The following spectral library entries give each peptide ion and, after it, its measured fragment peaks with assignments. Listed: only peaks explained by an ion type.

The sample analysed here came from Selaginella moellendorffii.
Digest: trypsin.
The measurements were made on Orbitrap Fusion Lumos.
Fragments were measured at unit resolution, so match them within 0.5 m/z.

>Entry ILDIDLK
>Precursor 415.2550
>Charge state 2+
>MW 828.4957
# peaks
199.21 <16> "a2"
227.22 <19> "b2"
260.27 <19> "y2"
342.35 <3> "b3"
406.64 <22> "precursor-H2O++"
488.41 <5> "y4"
489.43 <2> "y4 isotope"
570.48 <20> "b5"
603.48 <100> "y5"
604.46 <34> "y5 isotope"
716.63 <20> "y6"
717.63 <9> "y6 isotope"
Est. probability: 0.98

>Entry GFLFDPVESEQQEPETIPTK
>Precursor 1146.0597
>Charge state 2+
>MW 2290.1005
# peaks
785.63 <100> "y7"
856.70 <54> "y15++"
905.71 <39> "b8"
914.73 <34> "y8"
1121.85 <60> "b10"
1170.91 <31> "y10"
1249.94 <30> "b11"
1299.87 <29> "y11"
1359.98 <30> "b12-H2O"
1378.00 <33> "b12"
1386.98 <86> "y12"
1388.00 <28> "y12 isotope"
1507.01 <76> "b13"
1507.98 <32> "b13 isotope"
1516.05 <49> "y13"
1712.22 <85> "y15"
1713.18 <46> "y15 isotope"
1947.20 <96> "b17"
1948.21 <52> "b17 isotope"
Est. probability: 0.99